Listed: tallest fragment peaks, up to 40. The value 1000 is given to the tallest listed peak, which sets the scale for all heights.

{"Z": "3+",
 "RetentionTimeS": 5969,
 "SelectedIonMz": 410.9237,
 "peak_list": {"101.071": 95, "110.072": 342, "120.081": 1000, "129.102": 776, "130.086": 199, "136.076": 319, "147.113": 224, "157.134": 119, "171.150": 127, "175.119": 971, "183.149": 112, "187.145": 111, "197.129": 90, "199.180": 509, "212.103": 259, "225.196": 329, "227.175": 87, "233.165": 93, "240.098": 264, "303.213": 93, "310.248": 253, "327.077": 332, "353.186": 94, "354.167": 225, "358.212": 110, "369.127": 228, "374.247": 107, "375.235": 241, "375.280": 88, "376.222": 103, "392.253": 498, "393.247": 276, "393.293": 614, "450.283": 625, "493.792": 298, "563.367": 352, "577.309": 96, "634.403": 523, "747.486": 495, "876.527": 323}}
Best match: IIQELAIFKR, probability 99%
Modified residues: none
Intensity explained: 46%
Bond coverage: 8 of 9
From protein: Sacsin (SACS, Q9NZJ4)
Taxon: Homo sapiens
Measured neutral mass: 1229.749 Da
Order not fixed by the main ion series: none
Explained peaks: imm(Q) = 101.071; imm(F) = 120.081; y1 = 175.119; a2 = 199.180; b2 = 227.175; y2 = 303.213; y6 2+ = 374.247; y3 = 450.283; y8-H2O 2+ = 493.792; y4 = 563.367; y5 = 634.403; y6 = 747.486; y7 = 876.527

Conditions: Sample origin: Homo sapiens. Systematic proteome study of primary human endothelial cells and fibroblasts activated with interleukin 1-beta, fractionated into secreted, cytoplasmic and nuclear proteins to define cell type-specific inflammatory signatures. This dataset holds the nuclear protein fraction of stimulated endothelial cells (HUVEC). Sample details: strain: HUVEC (primary human umbilical vein endothelial cells); material: endothelial cells; treatment: interleukin 1-beta; extract: nuclear protein fraction; method: label-free DDA, Q Exactive. Digestion protease: trypsin. Peptide fragmentation: HCD.